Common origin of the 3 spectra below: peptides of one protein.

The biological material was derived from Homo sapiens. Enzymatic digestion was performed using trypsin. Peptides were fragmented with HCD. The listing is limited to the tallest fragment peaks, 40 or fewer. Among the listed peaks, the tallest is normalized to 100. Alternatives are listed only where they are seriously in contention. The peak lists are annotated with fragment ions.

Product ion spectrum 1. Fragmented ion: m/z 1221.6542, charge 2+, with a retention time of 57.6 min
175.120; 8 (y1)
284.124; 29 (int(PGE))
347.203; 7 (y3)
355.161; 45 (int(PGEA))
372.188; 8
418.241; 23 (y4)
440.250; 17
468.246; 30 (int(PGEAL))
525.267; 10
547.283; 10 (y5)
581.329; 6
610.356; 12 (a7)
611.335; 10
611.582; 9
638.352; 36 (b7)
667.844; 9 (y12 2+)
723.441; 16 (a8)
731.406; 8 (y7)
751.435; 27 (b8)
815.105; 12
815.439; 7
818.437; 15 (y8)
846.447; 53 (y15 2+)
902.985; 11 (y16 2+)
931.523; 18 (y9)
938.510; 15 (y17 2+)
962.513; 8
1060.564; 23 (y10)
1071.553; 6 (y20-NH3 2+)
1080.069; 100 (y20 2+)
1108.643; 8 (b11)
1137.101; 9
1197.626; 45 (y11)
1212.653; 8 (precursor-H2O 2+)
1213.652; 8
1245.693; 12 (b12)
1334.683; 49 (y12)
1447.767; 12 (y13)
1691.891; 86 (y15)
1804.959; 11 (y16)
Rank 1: LGIPGEALPFIHHELSALEAATR (0.90)

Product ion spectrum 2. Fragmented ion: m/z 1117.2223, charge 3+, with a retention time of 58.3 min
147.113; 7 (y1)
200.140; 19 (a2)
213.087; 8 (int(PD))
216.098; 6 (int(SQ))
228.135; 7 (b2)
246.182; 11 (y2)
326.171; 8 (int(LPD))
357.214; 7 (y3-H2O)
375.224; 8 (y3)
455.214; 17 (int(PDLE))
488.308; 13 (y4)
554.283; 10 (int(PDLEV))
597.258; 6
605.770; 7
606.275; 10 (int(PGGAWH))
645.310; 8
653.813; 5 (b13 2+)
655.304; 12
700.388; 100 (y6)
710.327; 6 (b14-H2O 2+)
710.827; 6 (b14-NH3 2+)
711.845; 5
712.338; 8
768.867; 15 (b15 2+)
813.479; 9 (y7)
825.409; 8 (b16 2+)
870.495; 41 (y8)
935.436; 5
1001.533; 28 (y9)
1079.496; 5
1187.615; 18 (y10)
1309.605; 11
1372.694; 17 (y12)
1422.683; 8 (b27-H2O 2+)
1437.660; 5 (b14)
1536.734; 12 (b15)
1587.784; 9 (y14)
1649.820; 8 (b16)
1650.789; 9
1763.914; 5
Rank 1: NLPGGAWHSIEGSMVILSQGQWMGLPDLEVK (0.90)

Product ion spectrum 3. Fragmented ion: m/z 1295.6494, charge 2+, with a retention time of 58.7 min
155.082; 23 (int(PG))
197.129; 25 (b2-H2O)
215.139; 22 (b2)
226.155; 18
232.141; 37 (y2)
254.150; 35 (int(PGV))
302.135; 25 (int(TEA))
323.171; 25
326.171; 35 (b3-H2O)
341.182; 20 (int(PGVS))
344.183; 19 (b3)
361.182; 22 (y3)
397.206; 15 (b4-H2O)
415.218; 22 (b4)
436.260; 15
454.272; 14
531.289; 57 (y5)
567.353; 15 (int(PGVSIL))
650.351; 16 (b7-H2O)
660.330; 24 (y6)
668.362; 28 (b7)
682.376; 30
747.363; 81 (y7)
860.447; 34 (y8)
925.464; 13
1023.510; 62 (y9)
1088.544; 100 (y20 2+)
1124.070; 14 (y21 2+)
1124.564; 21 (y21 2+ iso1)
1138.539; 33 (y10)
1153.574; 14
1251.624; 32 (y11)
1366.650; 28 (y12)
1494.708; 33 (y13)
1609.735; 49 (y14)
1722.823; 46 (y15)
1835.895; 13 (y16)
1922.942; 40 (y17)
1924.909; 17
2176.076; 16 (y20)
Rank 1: LTEAPGVSILDQDLDYLSEGLEGR (0.99)

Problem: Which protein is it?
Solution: Oxidative stress-induced growth inhibitor 1 (OSGIN1, Q9UJX0).

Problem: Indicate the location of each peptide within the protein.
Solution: LTEAPGVSILDQDLDYLSEGLEGR (57-80), NLPGGAWHSIEGSMVILSQGQWMGLPDLEVK (125-155), LGIPGEALPFIHHELSALEAATR (255-277).

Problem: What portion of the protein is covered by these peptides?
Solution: Sequence coverage is 16% (78 of 477 residues).